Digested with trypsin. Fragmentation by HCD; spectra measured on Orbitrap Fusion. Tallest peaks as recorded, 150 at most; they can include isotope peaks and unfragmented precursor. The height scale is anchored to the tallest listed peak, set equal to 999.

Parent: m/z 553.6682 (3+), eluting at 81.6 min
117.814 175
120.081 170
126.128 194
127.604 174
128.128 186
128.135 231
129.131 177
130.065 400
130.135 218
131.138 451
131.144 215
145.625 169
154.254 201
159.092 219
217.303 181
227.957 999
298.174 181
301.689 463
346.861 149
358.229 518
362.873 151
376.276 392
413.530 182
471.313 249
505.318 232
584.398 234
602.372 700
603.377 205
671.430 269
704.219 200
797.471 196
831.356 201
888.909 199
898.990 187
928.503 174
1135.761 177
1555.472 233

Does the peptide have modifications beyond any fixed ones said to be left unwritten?
Yes, it has a TMT 6/10/11-plex tag on the N-terminus and a TMT 6/10/11-plex tag on K10.

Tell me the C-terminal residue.
Lysine (K)

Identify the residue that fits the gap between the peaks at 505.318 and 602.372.
Gap 97.054: proline (P), residue mass 97.053.

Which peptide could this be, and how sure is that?
[+229.1629]-QLLSWSLPEK[+229.1629]
Confidence: firm

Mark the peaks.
[(126.128, "reporter ion"), (128.128, "reporter ion"), (128.135, "reporter ion"), (129.131, "reporter ion"), (130.135, "reporter ion"), (131.138, "reporter ion"), (131.144, "reporter ion"), (159.092, "imm W"), (301.689, "y3^2"), (358.229, "b1"), (376.276, "y1"), (471.313, "b2"), (505.318, "y2"), (584.398, "b3"), (602.372, "y3"), (603.377, "y3 M+1"), (671.430, "b4")]

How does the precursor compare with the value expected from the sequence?
The calculated m/z equals 553.6676; accordingly, the error equals +1.1 ppm.